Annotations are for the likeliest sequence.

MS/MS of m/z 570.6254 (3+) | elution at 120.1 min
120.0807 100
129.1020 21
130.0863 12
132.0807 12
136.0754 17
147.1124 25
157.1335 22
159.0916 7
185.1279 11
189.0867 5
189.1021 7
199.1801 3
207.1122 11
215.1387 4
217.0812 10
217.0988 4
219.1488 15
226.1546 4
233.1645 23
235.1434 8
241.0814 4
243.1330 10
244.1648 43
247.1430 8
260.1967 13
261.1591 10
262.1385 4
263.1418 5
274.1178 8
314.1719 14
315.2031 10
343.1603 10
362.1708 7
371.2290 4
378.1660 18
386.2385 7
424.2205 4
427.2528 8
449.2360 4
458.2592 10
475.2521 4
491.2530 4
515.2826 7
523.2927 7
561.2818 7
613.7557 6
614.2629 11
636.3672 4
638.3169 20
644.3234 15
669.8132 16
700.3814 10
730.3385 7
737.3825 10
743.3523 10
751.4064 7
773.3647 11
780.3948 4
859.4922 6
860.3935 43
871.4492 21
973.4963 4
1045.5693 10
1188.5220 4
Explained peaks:
147.1124	y1
244.1648	y2
315.2031	y3
386.2385	y4
515.2826	y5
644.3234	y6
773.3647	y7
860.3935	y8
261.1591	b2
424.2205	b3
523.2927	b4
638.3169	b5
737.3825	b6
129.1020	y1-H2O
130.0863	y1-NH3
226.1546	y2-H2O
233.1645	a2
189.0867	int. SE-CO
217.0812	int. SE
314.1719	int. VDV
378.1660	int. YVD
427.2528	int. VDVI
120.0807	immonium F
136.0754	immonium Y
Sequence: FIYVDVISEEEAAPK
Conf.: secure
Elemental formula: C79H120N16O26 | Monoisotopic mass: 1708.8560 Da | Matched intensity: 57% | Backbone bonds with an ion: 13 of 14 | Protein: SAM domain-containing protein SAMSN-1 (SAMSN1, Q9NSI8) | Position in protein: 216-230 | Species: Homo sapiens

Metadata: Species of origin: Homo sapiens. Recorded for this sample: strain: K562; treatment: none (nuclear proteome); extract: nuclear extract, FASP digest; method: label-free, SAX fractionation; fraction: SAX pH 3. The enzyme used for digestion was trypsin. Fragmentation = HCD.